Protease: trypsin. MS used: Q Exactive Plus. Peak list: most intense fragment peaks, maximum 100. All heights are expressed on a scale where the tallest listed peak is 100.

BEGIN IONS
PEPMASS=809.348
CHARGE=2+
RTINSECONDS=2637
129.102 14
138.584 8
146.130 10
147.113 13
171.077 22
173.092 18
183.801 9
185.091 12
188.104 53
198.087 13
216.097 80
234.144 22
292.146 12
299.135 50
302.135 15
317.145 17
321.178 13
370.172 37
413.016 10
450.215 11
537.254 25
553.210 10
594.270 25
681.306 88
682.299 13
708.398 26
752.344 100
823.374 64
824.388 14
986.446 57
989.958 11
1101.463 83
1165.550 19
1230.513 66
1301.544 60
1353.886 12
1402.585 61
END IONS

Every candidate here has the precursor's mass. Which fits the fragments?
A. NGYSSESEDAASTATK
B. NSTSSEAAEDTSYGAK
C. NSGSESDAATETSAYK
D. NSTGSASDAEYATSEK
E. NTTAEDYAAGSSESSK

Best fit: E
Matched b and y ions: 1 for A, 1 for B, 1 for C, 1 for D and 15 for E.

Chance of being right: 99%
Peak annotations: {"y_8": 752.344, "y_7": 681.306, "y_11": 1101.463, "b_2": 216.097, "y_12": 1230.513, "y_9": 823.374, "y_14": 1402.585, "y_13": 1301.544, "y_10": 986.446, "a_2": 188.104, "b_3-H2O": 299.135, "b_4-H2O": 370.172, "y_5": 537.254, "y_2": 234.144, "TA internal": 173.092, "b_3": 317.145, "TAE internal": 302.135, "y_1-H2O": 129.102, "y_3": 321.178, "b_2-H2O": 198.087, "y_1": 147.113, "y_4": 450.215}